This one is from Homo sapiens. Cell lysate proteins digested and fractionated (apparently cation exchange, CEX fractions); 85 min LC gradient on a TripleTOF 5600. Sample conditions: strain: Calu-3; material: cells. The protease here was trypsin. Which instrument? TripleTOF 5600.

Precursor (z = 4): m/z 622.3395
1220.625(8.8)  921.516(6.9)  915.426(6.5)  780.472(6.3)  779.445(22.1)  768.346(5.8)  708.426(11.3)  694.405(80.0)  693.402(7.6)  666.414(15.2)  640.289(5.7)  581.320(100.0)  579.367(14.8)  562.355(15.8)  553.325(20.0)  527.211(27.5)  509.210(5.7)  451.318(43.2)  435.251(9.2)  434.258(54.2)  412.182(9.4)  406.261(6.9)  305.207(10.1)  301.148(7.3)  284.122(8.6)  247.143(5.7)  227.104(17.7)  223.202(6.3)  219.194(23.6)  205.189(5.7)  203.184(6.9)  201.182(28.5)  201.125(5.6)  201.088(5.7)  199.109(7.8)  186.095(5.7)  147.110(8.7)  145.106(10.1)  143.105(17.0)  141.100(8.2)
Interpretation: [+304.2054]-EFLPEGQDIGAFVAEQK[+304.2054]
Confidence: almost certain
Modifications: an iTRAQ 8-plex tag on the N-terminus and an iTRAQ 8-plex tag on K17
Precursor mass error: -1.0 ppm
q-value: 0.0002
Protein: Eukaryotic translation initiation factor 4 gamma 1 (EIF4G1, Q04637)
Location: 1405-1421
Species: Homo sapiens
Neutral mass: 2485.329 Da
Interpreted peaks: 451.318 = y1, 579.367 = y2, 708.426 = y3, 779.445 = y4, 434.258 = b1, 581.320 = b2, 694.405 = b3, 1220.625 = b8, 562.355 = y2-NH3, 406.261 = a1, 553.325 = a2, 666.414 = a3, 199.109 = internal-PE-CO, 201.088 = internal-AE, 227.104 = internal-PE, 247.143 = internal-FV, 284.122 = internal-PEG, 412.182 = internal-PEGQ, 527.211 = internal-PEGQD, 640.289 = internal-PEGQDI